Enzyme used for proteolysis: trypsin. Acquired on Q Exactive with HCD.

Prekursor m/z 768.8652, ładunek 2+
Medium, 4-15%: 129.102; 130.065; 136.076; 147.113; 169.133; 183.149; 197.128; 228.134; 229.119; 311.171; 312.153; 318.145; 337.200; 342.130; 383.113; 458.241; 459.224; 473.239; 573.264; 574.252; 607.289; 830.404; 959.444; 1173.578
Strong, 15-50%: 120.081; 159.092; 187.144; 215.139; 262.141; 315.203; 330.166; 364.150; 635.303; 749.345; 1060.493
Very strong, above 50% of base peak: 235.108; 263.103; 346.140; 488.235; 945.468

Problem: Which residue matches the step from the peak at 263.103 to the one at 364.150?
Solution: Spacing 101.047 -> threonine (T), residue mass 101.048.

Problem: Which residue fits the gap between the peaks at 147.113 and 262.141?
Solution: Observed 115.028, residue mass 115.027, matched to aspartate (D).

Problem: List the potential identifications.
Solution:
- DFTLDPVNFPEDK (0.99)

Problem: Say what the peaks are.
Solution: y8 = 945.468 | a2 = 235.108 | y4 = 488.235 | b3-18 = 346.140 | b2 = 263.103 | b3 = 364.150 | y9 = 1060.493 | imm(F) = 120.081 | int TL-28 = 187.144 | int TLD = 330.166 | y6 = 749.345 | y5 = 635.303 | int TL = 215.139 | y2 = 262.141 | int PVN = 311.171 | int PVNF = 458.241 | y7-18 = 830.404 | int PV = 197.128 | int PV-28 = 169.133 | y10 = 1173.578 | b4-18 = 459.224 | int PED = 342.130 | y1-18 = 129.102 | y1 = 147.113 | y8^2+ = 473.239 | b5-18 = 574.252 | int DPV = 312.153 | int LD = 229.119

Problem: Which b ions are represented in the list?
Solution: b2 and b3.

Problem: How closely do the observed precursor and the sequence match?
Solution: The error is +0.9 ppm, given a calculated m/z of 768.8645.

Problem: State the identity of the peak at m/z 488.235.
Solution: m/z 488.235 represents y4, namely the last 4 residues (PEDK), charge 1+.